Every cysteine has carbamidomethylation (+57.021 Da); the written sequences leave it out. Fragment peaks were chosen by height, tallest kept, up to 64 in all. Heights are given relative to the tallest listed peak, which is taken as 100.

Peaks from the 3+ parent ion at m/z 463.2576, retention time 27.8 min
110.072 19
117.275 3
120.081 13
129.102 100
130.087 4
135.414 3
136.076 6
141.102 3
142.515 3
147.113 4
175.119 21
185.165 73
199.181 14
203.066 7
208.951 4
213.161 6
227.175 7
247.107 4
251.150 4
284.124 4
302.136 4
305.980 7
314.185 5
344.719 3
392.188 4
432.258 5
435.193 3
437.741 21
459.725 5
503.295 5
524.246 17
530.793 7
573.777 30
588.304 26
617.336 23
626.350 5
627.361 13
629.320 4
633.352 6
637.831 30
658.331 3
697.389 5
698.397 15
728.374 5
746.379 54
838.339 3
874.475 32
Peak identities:
175.119 → y1 +R
432.258 → y4 +GTV
503.295 → y5 +A
617.336 → y6 +N
746.379 → y7 +E
874.475 → y8 +K
437.741 → y8 2+
530.793 → y10 2+ +SV
588.304 → y11 2+ +D
637.831 → y12 2+ +V
213.161 → b2 +LV
728.374 → y7-H2O
629.320 → y12-NH3 2+
185.165 → a2
203.066 → internal DS
284.124 → internal VDS-H2O
302.136 → internal VDS
Candidates, best first: {"LVDSVKENAGTVR": "very high"}
Modified residues: none
Mass error: +3.1 ppm
Matched intensity: 51%
Bonds covered: 9 of 12
Protein match: Protein pelota homolog (PELO, Q9BRX2)
Protein positions: 332-344
Species: Homo sapiens

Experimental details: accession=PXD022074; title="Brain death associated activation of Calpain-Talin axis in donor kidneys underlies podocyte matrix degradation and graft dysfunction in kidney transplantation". Sample source (organism): Homo sapiens. Conditions of this sample: run type: fraction series; material: kidney cortex biopsy, pooled; fraction: gel slice 15. Enzyme used for proteolysis: trypsin. MS/MS acquired on Q Exactive HF.